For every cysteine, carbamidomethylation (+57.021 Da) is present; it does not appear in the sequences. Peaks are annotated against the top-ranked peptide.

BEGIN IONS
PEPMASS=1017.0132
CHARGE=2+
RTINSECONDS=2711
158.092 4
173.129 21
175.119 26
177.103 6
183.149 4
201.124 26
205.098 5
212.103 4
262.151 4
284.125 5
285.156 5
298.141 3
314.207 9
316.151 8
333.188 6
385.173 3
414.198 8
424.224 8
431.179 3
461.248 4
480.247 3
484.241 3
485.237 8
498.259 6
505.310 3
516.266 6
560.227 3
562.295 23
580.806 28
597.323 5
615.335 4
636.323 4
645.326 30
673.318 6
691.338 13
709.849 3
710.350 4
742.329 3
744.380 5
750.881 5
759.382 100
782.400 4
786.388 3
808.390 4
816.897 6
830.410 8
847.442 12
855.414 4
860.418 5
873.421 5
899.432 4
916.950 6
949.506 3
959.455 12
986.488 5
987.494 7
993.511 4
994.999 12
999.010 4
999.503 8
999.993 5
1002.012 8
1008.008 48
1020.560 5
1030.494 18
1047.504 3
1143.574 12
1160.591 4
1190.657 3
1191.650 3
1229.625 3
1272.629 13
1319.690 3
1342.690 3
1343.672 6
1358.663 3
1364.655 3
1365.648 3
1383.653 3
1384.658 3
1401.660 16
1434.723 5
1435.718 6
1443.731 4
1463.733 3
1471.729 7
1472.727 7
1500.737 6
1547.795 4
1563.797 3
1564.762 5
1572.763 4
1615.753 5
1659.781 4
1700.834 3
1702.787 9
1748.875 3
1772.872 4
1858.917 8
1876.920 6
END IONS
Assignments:
y1	175.119
y2	262.151
y3	333.188
y4	461.248
y5	562.295
y6	691.338
y7	847.442
y10²⁺	580.806
y11²⁺	645.326
y12²⁺	709.849
y13²⁺	759.382
y14²⁺	816.897
y15²⁺	860.418
y16²⁺	916.950
b2	201.124
b3	314.207
b5	516.266
b6	615.335
b7	744.380
b8	873.421
b12	1342.690
b13	1471.729
b14	1572.763
b15	1700.834
b17	1858.917
y1-NH3	158.092
y7-NH3	830.410
y8-NH3	959.455
y9-NH3	1030.494
y10-NH3	1143.574
y11-NH3	1272.629
y11-H2O²⁺	636.323
y12-NH3	1401.660
y13-NH3	1500.737
y14-NH3	1615.753
y15-NH3	1702.787
b5-H2O	498.259
b6-H2O	597.323
b8-H2O	855.414
a2	173.129
a13	1443.731
precursor-H2O²⁺	1008.008
int. LSD-H2O	298.141
int. LSD	316.151
int. SDVE	431.179
y12²⁺ iso1	710.350
b13 iso1	1472.727
Suggested sequence: SLLSDVEELAERETQASR
Estimated probability: 0.99
Not ruled out: none in contention
PTMs: none | Elemental formula: C83H141N25O34 | Calculated monoisotopic mass: 2032.0073 Da | Mass error: +2.2 ppm | Matched intensity: 70% | Cleavages seen: 14 of 17 | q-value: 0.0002 | Observed mass: 2032.012 Da

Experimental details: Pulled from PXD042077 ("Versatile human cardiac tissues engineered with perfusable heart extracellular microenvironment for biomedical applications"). The material is from Sus scrofa domesticus. Recorded for this sample: material: decellularized heart extracellular matrix hydrogel. Digestion protease: trypsin. Instrument used: Q Exactive HF. Fragmentation used: HCD.